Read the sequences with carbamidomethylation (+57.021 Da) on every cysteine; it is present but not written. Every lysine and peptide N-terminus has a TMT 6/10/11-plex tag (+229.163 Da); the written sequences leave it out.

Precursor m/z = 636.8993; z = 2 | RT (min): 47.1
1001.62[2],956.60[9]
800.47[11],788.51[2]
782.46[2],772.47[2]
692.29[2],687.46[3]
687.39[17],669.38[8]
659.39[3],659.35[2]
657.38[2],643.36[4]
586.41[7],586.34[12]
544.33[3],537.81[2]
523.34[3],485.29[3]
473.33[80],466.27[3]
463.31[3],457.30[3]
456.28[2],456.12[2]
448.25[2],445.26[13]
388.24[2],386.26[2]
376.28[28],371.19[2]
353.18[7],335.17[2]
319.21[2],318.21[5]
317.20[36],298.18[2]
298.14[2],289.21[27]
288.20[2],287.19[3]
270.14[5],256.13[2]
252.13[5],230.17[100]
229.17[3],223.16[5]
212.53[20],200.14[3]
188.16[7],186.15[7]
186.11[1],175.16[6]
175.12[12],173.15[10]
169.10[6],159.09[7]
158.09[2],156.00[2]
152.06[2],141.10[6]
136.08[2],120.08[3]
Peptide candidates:
* SPATTLPK (confident)
Molecular formula: C52[13C]8H103N11[15N]2O16
Calculated mass: 1271.7855 Da
Precursor mass error: -1.1 ppm
Explained intensity: 70%
Bond coverage: 6 of 7
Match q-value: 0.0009
Protein's organism: Mus musculus
Measured neutral mass: 1271.784 Da
Peak assignments:
int(PA-CO) 141.10
int(PA) 169.10
intact tag 230.17
int(PAT-H2O) 252.13
int(PAT) 270.14
a1+ 289.21
b1+ 317.20
int(PATT) 371.19
y1+ 376.28
a2+ 386.26
a3+ 457.30
y2+ 473.33
b3+ 485.29
b4+ 586.34
y3+ 586.41
a5+ 659.39
b5-H2O+ 669.38
b5+ 687.39
y4+ 687.46
a6+ 772.47
b6-H2O+ 782.46
y5+ 788.51
b6+ 800.47
y7+ 956.60

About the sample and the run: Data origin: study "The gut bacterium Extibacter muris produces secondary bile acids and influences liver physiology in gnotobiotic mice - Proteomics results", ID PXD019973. Sampled organism(s): Mus musculus. Conditions of this sample: material: liver. Protease for the digest: trypsin. Acquired on Q Exactive HF.